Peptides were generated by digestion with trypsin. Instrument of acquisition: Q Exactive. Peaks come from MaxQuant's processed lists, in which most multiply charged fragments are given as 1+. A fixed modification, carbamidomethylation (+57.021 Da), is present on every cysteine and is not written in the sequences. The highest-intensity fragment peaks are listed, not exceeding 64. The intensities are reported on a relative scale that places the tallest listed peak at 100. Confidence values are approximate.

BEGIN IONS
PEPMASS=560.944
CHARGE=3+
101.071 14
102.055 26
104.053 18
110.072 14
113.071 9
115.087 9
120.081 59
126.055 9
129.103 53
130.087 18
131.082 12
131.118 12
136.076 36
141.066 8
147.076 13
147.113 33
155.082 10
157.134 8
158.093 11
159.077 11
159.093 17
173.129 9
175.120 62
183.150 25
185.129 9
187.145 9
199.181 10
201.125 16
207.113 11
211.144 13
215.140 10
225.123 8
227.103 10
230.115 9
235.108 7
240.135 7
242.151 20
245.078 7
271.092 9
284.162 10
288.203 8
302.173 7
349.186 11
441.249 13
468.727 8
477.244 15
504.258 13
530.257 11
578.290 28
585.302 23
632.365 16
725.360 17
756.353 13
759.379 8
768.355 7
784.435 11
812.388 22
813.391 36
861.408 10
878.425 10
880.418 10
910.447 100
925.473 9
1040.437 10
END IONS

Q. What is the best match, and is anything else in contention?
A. GTEKNPEISFTQSSR
Est. probability: 99%
Lower-ranked matches: none

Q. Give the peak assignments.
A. y1 at 175.120 | y3 at 349.186 | y4 at 477.244 | y5 at 578.290 | y6 at 725.360 | y7 at 812.388 | y8 at 925.473 | b2 at 159.077 | b5 at 530.257 | b7 at 756.353 | y1-NH3 at 158.093 | b2-H2O at 141.066 | a2 at 131.082 | Q immonium at 101.071 | E immonium at 102.055 | F immonium at 120.081

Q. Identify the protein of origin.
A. Histone-lysine N-methyltransferase SETD2 (SETD2, Q9BYW2), residues 1136 to 1150.

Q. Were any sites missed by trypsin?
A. 1 in total, after K4.

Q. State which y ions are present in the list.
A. y1, y3, y4, y5, y6, y7 and y8.